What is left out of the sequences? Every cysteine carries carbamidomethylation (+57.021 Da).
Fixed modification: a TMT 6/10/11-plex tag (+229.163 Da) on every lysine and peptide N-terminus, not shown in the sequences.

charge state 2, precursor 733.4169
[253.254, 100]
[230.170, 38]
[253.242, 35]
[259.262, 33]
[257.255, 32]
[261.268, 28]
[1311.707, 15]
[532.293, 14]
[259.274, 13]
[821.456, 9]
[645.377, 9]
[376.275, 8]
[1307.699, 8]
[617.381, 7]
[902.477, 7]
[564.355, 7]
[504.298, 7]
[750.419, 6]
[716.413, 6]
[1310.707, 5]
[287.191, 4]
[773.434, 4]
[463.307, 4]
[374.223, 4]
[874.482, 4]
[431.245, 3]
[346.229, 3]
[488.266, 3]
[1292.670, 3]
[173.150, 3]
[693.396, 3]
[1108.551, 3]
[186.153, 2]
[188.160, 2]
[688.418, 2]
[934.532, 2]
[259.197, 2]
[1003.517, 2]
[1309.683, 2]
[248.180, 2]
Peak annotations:
376.275  y1
463.307  y2
564.355  y3
693.396  y4
750.419  y5
821.456  y6
934.532  y7
287.191  b1
374.223  b2
431.245  b3
532.293  b4
645.377  b5
716.413  b6
773.434  b7
902.477  b8
1003.517  b9
259.197  a1
346.229  a2
504.298  a4
617.381  a5
688.418  a6
874.482  a8
230.170  cleaved tag
Proposed peptide: GSGTIAGETSK
ID confidence: secure, 99%
Modifications: only the fixed ones
Precursor error: +0.2 ppm
Share of listed intensity explained: 35%
Bonds covered: 10 of 10
Protein match: acetyl-CoA carboxylase (MGAL_10B023808, A0A8B6GI21)
Position in protein: 1757-1767
Observed mass: 1464.819 Da
Order not shown by the fragments: none

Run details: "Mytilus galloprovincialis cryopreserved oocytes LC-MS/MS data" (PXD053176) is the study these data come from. The sample analysed here came from Mytilus galloprovincialis. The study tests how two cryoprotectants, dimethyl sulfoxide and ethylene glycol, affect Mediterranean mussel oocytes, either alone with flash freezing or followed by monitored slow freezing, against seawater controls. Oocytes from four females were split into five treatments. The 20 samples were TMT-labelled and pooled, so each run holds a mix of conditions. Protein extraction, acetone precipitation, TCEP reduction, iodoacetamide alkylation, trypsin digestion, TMT10plex labelling, multiplexing and pre-fractionation into 8 fractions; LC-ESI-MS/MS on an LTQ Orbitrap Elite. Conditions of this sample: material: oocytes; multiplexed conditions: seawater control, DMSO 1.5 M, ethylene glycol 1.5 M, each cryoprotectant with flash freezing or monitored slow freezing; fraction: 3. Proteins were proteolysed with trypsin. The mass spectrometer used for acquisition was LTQ Orbitrap Elite.